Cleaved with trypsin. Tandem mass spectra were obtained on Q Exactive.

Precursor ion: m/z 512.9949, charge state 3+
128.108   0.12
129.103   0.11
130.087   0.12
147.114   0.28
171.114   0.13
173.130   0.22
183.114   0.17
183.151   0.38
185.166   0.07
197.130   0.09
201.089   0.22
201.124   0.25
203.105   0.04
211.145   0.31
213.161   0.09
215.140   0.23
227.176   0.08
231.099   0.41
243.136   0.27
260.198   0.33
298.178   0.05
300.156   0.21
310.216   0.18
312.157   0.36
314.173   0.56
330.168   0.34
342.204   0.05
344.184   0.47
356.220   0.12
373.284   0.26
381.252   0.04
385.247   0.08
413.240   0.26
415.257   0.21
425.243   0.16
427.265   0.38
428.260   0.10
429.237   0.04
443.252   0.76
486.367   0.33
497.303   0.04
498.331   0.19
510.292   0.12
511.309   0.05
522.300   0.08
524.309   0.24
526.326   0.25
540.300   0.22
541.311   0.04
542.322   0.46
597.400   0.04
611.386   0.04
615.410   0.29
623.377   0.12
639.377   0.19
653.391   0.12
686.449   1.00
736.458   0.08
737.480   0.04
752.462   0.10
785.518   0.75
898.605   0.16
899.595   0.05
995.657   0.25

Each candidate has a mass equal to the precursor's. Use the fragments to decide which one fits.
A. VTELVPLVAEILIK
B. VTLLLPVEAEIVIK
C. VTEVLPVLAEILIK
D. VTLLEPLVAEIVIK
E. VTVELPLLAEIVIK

Candidate A: VTELVPLVAEILIK. A count of matched b and y ions gives 16 for A, 3 for B, 14 for C, 4 for D and 11 for E.

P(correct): 0.99
Annotated peaks: 129.103 = y1-H2O, 130.087 = y1-NH3, 147.114 = y1, 171.114 = int(VA), 173.130 = a2, 183.114 = b2-H2O, 183.151 = int(PL-CO), 185.166 = int(LV-CO), 197.130 = int(VP), 201.089 = int(AE), 201.124 = b2, 203.105 = int(TE-CO), 211.145 = int(PL), 213.161 = int(LV), 215.140 = int(EL-CO), 227.176 = int(IL), 231.099 = int(TE), 243.136 = int(EL), 260.198 = y2, 300.156 = int(VAE), 310.216 = int(LVP), 312.157 = b3-H2O, 314.173 = int(AEI), 330.168 = b3, 342.204 = int(ELV), 344.184 = int(TEL), 356.220 = int(EIL), 373.284 = y3, 381.252 = int(PLVA), 413.240 = int(LVAE), 415.257 = a4, 425.243 = b4-H2O, 443.252 = b4, 486.367 = y4, 498.331 = y9++, 510.292 = int(PLVAE), 524.309 = b5-H2O, 542.322 = b5, 597.400 = y5-H2O, 615.410 = y5, 623.377 = int(PLVAEI), 639.377 = b6, 686.449 = y6, 752.462 = b7, 785.518 = y7, 898.605 = y8, 995.657 = y9